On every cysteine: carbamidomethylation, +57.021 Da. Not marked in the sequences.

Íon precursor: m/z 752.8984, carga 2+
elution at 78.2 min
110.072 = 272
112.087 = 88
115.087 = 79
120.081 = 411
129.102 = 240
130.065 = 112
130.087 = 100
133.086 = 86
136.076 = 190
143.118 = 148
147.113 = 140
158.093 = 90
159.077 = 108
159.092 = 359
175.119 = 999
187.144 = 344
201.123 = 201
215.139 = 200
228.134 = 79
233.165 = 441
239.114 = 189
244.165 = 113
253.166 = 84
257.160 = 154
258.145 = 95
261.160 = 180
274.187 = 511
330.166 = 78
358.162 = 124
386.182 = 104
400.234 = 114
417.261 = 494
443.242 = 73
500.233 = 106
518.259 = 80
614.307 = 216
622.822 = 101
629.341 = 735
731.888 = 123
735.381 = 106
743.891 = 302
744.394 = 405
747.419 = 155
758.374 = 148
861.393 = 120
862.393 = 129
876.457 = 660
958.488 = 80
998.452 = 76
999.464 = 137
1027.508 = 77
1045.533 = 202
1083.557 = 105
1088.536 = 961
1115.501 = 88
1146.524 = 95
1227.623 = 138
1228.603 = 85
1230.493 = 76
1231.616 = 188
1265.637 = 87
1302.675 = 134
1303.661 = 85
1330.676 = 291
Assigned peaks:
175.119: y1
274.187: y2
747.419: y6
876.457: y7
1088.536: y9
622.822: y10^2+
261.160: b2
417.261: b3
629.341: b5
1045.533: b9
1231.616: b10
1330.676: b11
158.093: y1-NH3
257.160: y2-NH3
443.242: y3-NH3
614.307: y10-NH3^2+
400.234: b3-NH3
233.165: a2
1302.675: a11
743.891: parent-H2O^2+
201.123: internal LS
330.166: internal ELS
358.162: internal DEL
112.087: imm. R-NH3
120.081: imm. F
159.092: imm. W
744.394: parent-H2O^2+ isotope
Leading candidate: FIRPDELSSWVR [0.99]
Molecular formula: C69H105N19O19
Precursor mass error: -0.8 ppm
Share of listed intensity explained: 65%
Backbone bonds with an ion: 7 of 11
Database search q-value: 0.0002
Precursor neutral mass: 1503.782 Da

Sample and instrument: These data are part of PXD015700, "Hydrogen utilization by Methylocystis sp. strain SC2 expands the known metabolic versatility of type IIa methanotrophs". The sample was taken from Methylocystis hydrogenophila. Recorded for this sample: strain: SC2; material: cells. The sample was digested using trypsin. The data come from Q Exactive.